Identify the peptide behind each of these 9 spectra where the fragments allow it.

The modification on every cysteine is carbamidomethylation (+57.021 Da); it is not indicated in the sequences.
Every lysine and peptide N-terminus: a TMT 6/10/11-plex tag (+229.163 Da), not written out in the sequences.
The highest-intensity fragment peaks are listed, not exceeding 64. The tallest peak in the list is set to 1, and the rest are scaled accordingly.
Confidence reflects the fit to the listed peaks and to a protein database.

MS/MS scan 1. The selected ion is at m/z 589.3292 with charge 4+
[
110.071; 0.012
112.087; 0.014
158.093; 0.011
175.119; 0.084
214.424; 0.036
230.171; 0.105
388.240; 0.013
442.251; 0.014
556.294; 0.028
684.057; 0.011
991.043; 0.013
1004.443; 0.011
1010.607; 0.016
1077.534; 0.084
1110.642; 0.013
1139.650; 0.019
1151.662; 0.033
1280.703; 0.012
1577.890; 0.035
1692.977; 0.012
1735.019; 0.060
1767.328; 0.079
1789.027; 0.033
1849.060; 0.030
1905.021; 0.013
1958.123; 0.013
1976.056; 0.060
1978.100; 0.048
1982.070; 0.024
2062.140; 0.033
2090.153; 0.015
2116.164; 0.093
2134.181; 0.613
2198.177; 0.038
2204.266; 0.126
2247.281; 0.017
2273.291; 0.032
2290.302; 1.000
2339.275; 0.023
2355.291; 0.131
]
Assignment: M[Oxidation]ENPKESSSSLKTGR
ID confidence: 0.90
Could also be: n/a
Modified residues: oxidation on M1 | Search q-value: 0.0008 | Protein: General transcription factor 3C polypeptide 1 (GTF3C1, Q12789) | Observed mass: 2353.288 Da
Fragment matches:
230.171	cleaved tag
175.119	y1
1735.019	y12
1978.100	y14
1151.662	y9
1849.060	y13
556.294	b3-CH4SO
1139.650	b6-CH4SO
1010.607	b5-CH4SO
442.251	b2-CH4SO
112.087	immonium R-NH3
1958.123	b12-CH4SO
1280.703	y10
158.093	y1-NH3

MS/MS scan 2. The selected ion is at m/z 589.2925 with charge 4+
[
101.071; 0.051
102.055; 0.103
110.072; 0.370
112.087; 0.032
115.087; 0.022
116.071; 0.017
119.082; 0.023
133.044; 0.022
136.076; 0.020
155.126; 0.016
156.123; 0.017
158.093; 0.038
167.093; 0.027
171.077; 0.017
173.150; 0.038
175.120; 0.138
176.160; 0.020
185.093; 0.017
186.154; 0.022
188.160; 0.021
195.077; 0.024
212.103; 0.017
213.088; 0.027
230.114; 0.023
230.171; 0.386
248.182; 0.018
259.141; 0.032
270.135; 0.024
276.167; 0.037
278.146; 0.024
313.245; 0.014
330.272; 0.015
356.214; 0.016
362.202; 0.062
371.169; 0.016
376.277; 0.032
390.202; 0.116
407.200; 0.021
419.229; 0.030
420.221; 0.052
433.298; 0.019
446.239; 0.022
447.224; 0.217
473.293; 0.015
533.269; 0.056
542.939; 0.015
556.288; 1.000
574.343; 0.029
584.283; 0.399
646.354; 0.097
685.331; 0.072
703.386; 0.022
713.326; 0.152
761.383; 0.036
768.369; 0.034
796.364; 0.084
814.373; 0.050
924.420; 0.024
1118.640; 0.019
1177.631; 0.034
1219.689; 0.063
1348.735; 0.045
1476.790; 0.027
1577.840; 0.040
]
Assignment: CGHETQETKDLSM[Oxidation]STR
ID confidence: 0.90
Could also be: n/a
Modified residues: oxidation on M13 | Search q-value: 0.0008 | Protein: Zinc finger protein 330 (ZNF330, Q9Y3S2) | Observed mass: 2353.141 Da
Fragment matches:
556.288	a3
584.283	b3
230.171	cleaved tag
110.072	immonium H
447.224	b2
713.326	b4
175.120	y1
390.202	b1
102.055	immonium E
646.354	y6-CH4SO
796.364	b5-H2O
685.331	a4
1219.689	y9-CH4SO
533.269	y5-CH4SO
101.071	immonium Q
814.373	b5
1348.735	y10-CH4SO
1577.840	y12-CH4SO
158.093	y1-NH3
276.167	y2
761.383	y7-CH4SO
259.141	y2-NH3
112.087	immonium R-NH3
419.229	a2
574.343	int. TKD
1476.790	y11-CH4SO
924.420	b6-H2O
230.114	int. TQ
703.386	int. ETKD
133.044	immonium C(cam)
446.239	y4-CH4SO
1118.640	y8-CH4SO
212.103	int. TQ-H2O
473.293	int. KD

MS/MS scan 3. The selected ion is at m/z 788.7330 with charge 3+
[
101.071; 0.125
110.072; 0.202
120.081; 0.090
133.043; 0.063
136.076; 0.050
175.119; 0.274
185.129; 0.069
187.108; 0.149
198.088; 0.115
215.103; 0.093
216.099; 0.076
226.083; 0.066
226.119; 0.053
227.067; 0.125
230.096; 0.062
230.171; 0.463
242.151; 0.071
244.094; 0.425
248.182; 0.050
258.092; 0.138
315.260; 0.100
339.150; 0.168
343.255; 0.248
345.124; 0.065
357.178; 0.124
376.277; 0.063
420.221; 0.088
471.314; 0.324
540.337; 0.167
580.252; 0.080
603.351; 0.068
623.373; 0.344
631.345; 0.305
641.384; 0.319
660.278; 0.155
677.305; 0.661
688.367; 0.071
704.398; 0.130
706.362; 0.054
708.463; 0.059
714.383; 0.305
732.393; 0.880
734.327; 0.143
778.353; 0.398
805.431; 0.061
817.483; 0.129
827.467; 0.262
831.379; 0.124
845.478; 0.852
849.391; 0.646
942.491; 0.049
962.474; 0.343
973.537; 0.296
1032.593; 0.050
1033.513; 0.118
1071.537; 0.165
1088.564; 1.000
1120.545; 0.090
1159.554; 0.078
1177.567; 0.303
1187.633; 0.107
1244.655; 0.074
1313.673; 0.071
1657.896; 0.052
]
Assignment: IQCTLQDVGSALATPCSSAR
ID confidence: 0.99
Could also be: n/a
Modified residues: only the fixed ones | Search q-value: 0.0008 | Protein: Corrinoid adenosyltransferase MMAB (MMAB, Q96EY8) | Observed mass: 2363.177 Da
Fragment matches:
1088.564	b7
732.393	b4
845.478	b5
677.305	y6
849.391	y8
230.171	cleaved tag
244.094	int. QD
778.353	y7
962.474	y9
471.314	b2
631.345	b3
714.383	b4-H2O
1177.567	y12
973.537	b6
175.119	y1
827.467	b5-H2O
343.255	b1
1071.537	b7-NH3
660.278	y6-NH3
187.108	int. DV-CO
258.092	int. PC
704.398	a4
817.483	a5
101.071	immonium Q
357.178	int. LQD
831.379	y8-H2O
1033.513	y10
198.088	int. GSA-H2O
1187.633	b8
315.260	a1
215.103	int. DV
1120.545	y11
420.221	y4
580.252	y5
1159.554	y12-H2O
216.099	int. GSA
1244.655	b9
1313.673	b10-H2O
242.151	int. LQ
185.129	int. AL
603.351	a3
345.124	int. PCS
133.043	immonium C(cam)
230.096	int. PC-CO

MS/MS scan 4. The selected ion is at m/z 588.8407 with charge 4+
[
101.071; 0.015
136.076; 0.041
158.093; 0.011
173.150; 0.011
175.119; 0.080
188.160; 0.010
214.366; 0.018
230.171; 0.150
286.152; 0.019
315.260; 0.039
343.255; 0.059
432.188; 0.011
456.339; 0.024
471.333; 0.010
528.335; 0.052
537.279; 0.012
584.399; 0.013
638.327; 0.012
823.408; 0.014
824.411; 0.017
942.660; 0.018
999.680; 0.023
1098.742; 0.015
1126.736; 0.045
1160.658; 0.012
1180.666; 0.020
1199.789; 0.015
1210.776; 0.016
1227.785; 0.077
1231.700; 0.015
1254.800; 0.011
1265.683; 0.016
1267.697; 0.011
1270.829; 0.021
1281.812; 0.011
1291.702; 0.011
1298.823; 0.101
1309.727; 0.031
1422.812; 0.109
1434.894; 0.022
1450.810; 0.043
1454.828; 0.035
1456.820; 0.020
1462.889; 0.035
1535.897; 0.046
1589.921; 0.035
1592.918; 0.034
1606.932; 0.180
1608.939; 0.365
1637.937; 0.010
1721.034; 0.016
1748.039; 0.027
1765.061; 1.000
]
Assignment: VAQPPLSAQATGSGQPTRK
ID confidence: 0.60
Could also be: other [0.40]
Observed mass: 2351.334 Da
Fragment matches:
230.171	cleaved tag
528.335	b3
1231.700	y10
101.071	immonium Q
1160.658	y9

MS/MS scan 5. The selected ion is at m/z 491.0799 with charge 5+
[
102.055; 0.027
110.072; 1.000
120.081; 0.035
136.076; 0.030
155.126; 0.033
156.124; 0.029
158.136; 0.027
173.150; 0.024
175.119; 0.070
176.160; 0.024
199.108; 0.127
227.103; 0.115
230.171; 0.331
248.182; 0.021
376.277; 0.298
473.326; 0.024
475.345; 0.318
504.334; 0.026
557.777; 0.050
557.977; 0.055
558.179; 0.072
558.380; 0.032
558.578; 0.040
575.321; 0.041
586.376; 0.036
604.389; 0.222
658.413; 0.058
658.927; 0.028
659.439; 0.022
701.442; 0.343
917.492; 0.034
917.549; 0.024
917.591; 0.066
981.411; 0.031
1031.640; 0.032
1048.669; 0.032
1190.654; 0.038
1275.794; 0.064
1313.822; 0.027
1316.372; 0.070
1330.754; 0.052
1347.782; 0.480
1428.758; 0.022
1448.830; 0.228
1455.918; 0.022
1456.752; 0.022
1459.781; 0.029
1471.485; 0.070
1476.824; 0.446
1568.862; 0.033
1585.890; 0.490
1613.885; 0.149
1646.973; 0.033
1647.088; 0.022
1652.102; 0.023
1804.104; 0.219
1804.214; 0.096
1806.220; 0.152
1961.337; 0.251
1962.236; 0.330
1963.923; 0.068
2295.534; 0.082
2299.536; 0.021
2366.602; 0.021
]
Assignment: TGKFRPSDEHHPEVK
ID confidence: 0.99
Could also be: n/a
Modified residues: only the fixed ones | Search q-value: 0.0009 | Protein: Phospholysine phosphohistidine inorganic pyrophosphate phosphatase (LHPP, Q9H008) | Observed mass: 2450.363 Da
Fragment matches:
110.072	immonium H
1585.890	a10
1347.782	b8
1476.824	b9
701.442	y4
230.171	cleaved tag
475.345	y2
376.277	y1
1448.830	a9
604.389	y3
1613.885	b10
199.108	int. PE-CO
227.103	int. PE
1330.754	b8-NH3
586.376	y3-H2O
120.081	immonium F
1031.640	b5-NH3
1048.669	b5
102.055	immonium E

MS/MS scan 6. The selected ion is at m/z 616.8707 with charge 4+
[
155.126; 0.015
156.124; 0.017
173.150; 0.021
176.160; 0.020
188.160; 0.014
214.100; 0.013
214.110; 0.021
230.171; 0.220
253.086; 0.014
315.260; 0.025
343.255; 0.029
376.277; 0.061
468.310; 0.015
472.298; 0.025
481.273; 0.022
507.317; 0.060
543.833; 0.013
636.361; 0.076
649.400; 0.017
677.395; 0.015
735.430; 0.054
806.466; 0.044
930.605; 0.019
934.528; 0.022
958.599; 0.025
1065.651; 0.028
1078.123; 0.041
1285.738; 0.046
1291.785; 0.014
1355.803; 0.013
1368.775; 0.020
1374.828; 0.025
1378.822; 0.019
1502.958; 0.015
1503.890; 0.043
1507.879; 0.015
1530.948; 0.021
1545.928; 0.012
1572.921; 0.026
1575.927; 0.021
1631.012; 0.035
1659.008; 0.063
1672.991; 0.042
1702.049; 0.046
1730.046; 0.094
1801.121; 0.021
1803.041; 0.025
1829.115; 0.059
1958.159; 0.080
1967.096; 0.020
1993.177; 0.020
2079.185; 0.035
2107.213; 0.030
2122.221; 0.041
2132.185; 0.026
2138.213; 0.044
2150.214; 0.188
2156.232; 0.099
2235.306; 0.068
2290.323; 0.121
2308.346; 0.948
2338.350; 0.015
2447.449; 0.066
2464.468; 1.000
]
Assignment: IEKEQSKQAVEMK
ID confidence: 0.99
Could also be: n/a
Modified residues: only the fixed ones | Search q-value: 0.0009 | Protein: Heterogeneous nuclear ribonucleoproteins C1/C2 (HNRNPC, P07910) | Observed mass: 2463.454 Da
Fragment matches:
2464.468	precursor
230.171	cleaved tag
1730.046	b9
1958.159	b11
636.361	y3
1659.008	b8
376.277	y1
507.317	y2
1829.115	b10
735.430	y4
1702.049	a9
806.466	y5
2122.221	y12
1631.012	a8
343.255	b1
315.260	a1
472.298	b2
958.599	b4
934.528	y6
1530.948	b7
1801.121	a10
1993.177	y11
1378.822	y8
930.605	a4
1502.958	a7
1291.785	y7
543.833	b5++

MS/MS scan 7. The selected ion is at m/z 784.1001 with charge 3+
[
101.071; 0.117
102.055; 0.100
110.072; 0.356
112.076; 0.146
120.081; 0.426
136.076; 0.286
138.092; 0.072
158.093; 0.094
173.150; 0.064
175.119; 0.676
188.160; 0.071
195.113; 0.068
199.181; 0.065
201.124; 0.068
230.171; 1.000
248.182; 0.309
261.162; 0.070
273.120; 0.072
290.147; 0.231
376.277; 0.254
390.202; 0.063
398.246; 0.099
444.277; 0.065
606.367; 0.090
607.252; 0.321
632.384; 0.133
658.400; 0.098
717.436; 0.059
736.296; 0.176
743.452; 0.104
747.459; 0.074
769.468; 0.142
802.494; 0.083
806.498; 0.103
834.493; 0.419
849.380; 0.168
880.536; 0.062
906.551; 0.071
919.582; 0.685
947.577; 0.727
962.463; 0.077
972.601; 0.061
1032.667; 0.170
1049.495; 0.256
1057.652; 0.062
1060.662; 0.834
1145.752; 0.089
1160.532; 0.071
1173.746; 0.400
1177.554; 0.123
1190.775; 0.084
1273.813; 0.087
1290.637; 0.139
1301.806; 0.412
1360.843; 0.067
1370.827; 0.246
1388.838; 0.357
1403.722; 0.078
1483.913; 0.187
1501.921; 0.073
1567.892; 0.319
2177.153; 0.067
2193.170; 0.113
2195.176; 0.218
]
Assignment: CKSILLQSLIEGMEDR
ID confidence: 0.99
Could also be: n/a
Modified residues: only the fixed ones | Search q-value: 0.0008 | Protein: Zinc finger FYVE domain-containing protein 16 (ZFYVE16, Q7Z3T8) | Observed mass: 2349.278 Da
Fragment matches:
230.171	cleaved tag
1060.662	b5
947.577	b4
919.582	a4
175.119	y1
834.493	b3
1301.806	b7
1173.746	b6
1388.838	b8
607.252	y5
1049.495	y9
1370.827	b8-H2O
290.147	y2
1483.913	b9-H2O
736.296	y6
1032.667	a5
849.380	y7
1290.637	y11
1177.554	y10
101.071	immonium Q
806.498	a3
102.055	immonium E
158.093	y1-NH3
1145.752	a6
1273.813	a7
1403.722	y12
962.463	y8
747.459	b2
1501.921	b9
273.120	y2-NH3
1160.532	y10-NH3
201.124	int. SI
1360.843	a8
390.202	b1

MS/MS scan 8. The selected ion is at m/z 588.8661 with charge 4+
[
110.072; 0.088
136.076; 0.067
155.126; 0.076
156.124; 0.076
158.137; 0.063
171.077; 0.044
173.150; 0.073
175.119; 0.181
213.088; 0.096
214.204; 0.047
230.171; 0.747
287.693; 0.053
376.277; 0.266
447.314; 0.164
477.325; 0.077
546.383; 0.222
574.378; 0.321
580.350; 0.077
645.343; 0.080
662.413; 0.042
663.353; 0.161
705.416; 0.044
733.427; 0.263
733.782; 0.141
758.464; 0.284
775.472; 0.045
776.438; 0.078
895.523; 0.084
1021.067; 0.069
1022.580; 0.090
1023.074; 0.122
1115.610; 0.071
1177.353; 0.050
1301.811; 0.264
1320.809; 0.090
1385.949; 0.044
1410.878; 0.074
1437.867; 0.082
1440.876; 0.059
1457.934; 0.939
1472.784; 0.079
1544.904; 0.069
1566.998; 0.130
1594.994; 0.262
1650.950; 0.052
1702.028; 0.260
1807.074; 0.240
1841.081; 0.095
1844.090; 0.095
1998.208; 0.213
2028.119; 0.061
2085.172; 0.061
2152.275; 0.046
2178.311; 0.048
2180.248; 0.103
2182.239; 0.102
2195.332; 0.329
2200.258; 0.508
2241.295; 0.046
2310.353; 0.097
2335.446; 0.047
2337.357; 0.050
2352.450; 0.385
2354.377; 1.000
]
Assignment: EKVLGKDHPDVAK
ID confidence: 0.90
Could also be: n/a
Modified residues: only the fixed ones | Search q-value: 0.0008 | Protein: Kinesin light chain 1 (KLC1, Q07866) | Observed mass: 2351.435 Da
Fragment matches:
1457.934	b7
230.171	cleaved tag
2352.450	precursor
758.464	y5
376.277	y1
1594.994	b8
1807.074	b10
546.383	y3
447.314	y2
1566.998	a8
110.072	immonium H
895.523	y6

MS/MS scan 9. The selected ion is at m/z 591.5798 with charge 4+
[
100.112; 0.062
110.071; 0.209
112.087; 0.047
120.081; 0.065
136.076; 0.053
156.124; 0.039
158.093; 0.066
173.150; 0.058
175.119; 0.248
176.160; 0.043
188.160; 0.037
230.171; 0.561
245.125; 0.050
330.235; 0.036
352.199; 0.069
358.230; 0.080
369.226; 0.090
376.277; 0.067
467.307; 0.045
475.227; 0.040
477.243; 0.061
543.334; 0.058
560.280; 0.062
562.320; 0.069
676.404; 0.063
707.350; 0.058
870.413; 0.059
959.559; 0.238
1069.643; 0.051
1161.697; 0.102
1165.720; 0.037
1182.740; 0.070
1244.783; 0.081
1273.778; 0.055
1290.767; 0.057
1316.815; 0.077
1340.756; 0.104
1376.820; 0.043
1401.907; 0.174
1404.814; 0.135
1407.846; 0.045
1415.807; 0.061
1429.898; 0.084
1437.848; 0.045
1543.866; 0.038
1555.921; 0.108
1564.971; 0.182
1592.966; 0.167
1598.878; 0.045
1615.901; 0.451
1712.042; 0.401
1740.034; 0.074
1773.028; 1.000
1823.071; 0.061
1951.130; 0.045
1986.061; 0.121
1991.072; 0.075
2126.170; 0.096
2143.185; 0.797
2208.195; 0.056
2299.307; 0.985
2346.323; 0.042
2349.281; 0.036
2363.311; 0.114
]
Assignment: EKQDKIYFM[Oxidation]AGSSR
ID confidence: 0.90
Could also be: n/a
Modified residues: oxidation on M9 | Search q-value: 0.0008 | Protein: Endoplasmin (HSP90B1, P14625) | Observed mass: 2362.290 Da
Fragment matches:
230.171	cleaved tag
1712.042	a8
175.119	y1
959.559	b4
1564.971	a7
1401.907	a6
1592.966	b7
2363.311	precursor
1340.756	y10-CH4SO
1429.898	b6
1316.815	b5
1740.034	b8
158.093	y1-NH3
120.081	immonium F
560.280	y6-CH4SO
477.243	y5
1823.071	b9-CH4SO
870.413	y8-CH4SO
707.350	y7-CH4SO
136.076	immonium Y
245.125	y2-NH3
112.087	immonium R-NH3
1951.130	b11-CH4SO

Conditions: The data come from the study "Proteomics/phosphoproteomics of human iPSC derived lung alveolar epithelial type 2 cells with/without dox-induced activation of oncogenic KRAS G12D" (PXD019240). The material is from Homo sapiens. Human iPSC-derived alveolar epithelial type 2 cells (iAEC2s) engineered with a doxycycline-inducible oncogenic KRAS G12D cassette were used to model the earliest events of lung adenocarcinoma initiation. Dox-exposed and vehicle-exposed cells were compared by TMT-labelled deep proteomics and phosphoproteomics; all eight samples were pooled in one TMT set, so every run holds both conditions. Cleavage enzyme: trypsin. Spectra from Q Exactive HF-X. Fragment m/z values are singly charged equivalents where a charge could be assigned, and as recorded otherwise.